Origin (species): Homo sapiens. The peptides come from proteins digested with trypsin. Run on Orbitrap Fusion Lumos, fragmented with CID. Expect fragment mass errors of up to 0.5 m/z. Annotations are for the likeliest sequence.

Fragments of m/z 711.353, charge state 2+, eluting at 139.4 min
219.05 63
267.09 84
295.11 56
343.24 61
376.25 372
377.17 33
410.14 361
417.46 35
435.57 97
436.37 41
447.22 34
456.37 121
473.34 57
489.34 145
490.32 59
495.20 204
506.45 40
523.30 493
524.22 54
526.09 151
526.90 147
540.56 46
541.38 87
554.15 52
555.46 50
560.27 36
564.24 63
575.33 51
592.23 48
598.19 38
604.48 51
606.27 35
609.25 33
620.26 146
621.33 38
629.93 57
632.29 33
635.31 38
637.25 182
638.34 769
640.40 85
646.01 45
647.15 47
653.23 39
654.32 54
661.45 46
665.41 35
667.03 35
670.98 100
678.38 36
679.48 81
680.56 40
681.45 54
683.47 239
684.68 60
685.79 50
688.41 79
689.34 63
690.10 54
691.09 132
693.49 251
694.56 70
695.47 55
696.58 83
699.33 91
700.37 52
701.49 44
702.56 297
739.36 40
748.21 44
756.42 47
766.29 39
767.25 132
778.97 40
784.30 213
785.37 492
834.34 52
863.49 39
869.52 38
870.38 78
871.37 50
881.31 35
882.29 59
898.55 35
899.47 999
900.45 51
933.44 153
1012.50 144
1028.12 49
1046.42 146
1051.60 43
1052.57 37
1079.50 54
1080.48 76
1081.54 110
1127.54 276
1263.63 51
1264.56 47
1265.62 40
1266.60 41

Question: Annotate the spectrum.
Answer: 267.09: a2 | 295.11: b2 | 376.25: y1 | 377.17: y1 M+1 | 410.14: b3 | 495.20: a4 | 523.30: y2 | 524.22: y2 M+1 | 609.25: a5 | 620.26: b5-NH3 | 637.25: b5 | 638.34: y3 | 702.56: p-H2O^2+ | 766.29: b6-H2O | 767.25: b6-NH3 | 784.30: b6 | 785.37: y4 | 881.31: b7-H2O | 882.29: b7-NH3 | 899.47: y5 | 900.45: y5 M+1 | 1012.50: y6 | 1046.42: b8 | 1127.54: y7

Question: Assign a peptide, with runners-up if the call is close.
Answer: YMDINFDFK[+229.1629]
Match confidence: very high

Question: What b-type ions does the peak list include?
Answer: b2, b3, b5, b6 and b8.

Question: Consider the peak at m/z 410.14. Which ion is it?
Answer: The peak at m/z 410.14 comes from b3, that is, the first 3 residues (YMD), charge 1+.